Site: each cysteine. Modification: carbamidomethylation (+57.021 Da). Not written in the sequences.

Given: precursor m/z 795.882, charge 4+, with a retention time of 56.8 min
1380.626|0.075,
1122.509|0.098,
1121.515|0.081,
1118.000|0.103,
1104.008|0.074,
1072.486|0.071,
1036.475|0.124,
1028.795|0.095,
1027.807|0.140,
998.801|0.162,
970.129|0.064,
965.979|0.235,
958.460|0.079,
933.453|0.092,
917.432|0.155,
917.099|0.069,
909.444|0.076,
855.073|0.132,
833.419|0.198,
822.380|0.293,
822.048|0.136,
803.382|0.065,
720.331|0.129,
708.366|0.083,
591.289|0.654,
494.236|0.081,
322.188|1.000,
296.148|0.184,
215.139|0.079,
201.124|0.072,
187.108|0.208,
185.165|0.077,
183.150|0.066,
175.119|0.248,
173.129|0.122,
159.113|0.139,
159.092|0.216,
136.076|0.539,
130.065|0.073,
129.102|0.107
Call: not identified
Observed mass: 3179.499 Da

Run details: The sample was obtained from Homo sapiens. Experimental condition: material: lens fiber cells; extract: urea-soluble fraction; lens region: inner nucleus. Proteins were subjected to digestion with trypsin. The measurements used Q Exactive as the mass spectrometer and HCD for fragmentation.